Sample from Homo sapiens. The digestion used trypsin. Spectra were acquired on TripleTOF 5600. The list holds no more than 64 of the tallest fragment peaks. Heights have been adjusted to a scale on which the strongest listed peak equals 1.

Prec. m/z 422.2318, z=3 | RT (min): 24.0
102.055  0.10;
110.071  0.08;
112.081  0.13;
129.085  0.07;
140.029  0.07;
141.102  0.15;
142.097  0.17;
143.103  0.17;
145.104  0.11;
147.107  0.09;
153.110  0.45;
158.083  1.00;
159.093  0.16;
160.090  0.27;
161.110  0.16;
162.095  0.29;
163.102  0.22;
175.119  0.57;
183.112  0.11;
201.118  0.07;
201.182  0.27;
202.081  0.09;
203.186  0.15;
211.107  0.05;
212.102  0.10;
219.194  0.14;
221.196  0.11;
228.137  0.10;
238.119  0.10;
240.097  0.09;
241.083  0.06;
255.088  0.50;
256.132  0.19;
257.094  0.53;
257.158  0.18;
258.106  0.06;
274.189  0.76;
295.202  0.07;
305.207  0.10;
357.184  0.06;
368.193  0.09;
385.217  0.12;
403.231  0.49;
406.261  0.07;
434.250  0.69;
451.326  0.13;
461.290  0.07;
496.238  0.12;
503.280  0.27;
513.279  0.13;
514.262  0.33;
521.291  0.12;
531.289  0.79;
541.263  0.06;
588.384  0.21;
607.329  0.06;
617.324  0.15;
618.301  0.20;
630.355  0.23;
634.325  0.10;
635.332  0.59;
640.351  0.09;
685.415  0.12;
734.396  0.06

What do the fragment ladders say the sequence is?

Precursor m/z = 422.2318, charge = 3+, neutral mass = 1263.674 Da.

y series, C-terminal residue first, counted from water plus a proton (19.018):
y1 175.119: +156.101 = R
y2 274.189: +99.070 = V
y3 403.231: +129.042 = E
y4 531.289: +128.058 = Q
y5 630.355: +99.066 = V
Taking the last y ion from MH+ leaves 634.33 = residues left unassigned

b fragments, read from the N-terminus, starting with one proton (1.007):
b1 434.250: +433.243 = E with the terminal +304.21
b2 521.291: +87.041 = S
b3 635.332: +114.041 = N
b4 734.396: +99.064 = V

The spectrum matches [+304.2054]-ESNVQEVR, whose calculated mass is 1263.673 Da.

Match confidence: near certain
Peak annotations: imm E at 102.055, y2-NH3++ at 129.085, y1+ at 175.119, int. SN at 202.081, int. QE-H2O at 240.097, y2-NH3+ at 257.158, int. QE at 258.106, y2+ at 274.189, y3-H2O+ at 385.217, y3+ at 403.231, a1+ at 406.261, b1+ at 434.250, b2-H2O+ at 503.280, y4-H2O+ at 513.279, y4-NH3+ at 514.262, b2+ at 521.291, y4+ at 531.289, a3+ at 607.329, b3-H2O+ at 617.324, b3-NH3+ at 618.301, y5+ at 630.355, b3+ at 635.332, b4+ at 734.396